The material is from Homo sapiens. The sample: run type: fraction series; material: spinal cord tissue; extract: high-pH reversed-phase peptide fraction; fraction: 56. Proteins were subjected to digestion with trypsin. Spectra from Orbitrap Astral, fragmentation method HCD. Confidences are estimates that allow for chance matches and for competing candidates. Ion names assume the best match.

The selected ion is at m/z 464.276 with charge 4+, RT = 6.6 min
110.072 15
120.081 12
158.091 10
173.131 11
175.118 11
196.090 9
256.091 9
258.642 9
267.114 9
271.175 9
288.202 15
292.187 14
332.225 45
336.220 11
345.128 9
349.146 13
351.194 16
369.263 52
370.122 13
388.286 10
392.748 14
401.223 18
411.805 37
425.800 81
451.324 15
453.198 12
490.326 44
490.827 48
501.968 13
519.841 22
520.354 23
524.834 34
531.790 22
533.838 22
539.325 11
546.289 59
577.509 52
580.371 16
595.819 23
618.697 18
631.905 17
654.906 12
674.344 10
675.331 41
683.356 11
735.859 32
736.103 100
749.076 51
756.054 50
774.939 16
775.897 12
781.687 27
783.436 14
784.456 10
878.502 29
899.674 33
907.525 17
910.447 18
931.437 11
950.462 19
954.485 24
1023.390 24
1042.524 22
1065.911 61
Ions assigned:
y1: 175.118
y2: 288.202
y4: 546.289
y5: 675.331
b1++: 369.263
b2++: 425.800
b3++: 490.326
b4++: 533.838
b6++: 654.906
y1-NH3: 158.091
y2-NH3: 271.175
b4-H2O++: 524.834
b8-H2O++: 774.939
parent+++: 618.697
b3++ M+1: 490.827
Ranked matches:
1. (+304.21)-K(+304.21)IESLEEEIR [firm, 99%]
Modifications: a TMTpro tag on the N-terminus and a TMTpro tag on K1; Elemental formula: C69[13C]14H142N16[15N]4O26; Theoretical neutral mass: 1853.0755 Da; Intensity explained: 31%; Bond coverage: 8 of 9; Taxon: Homo sapiens; Order not fixed by the main ion series: none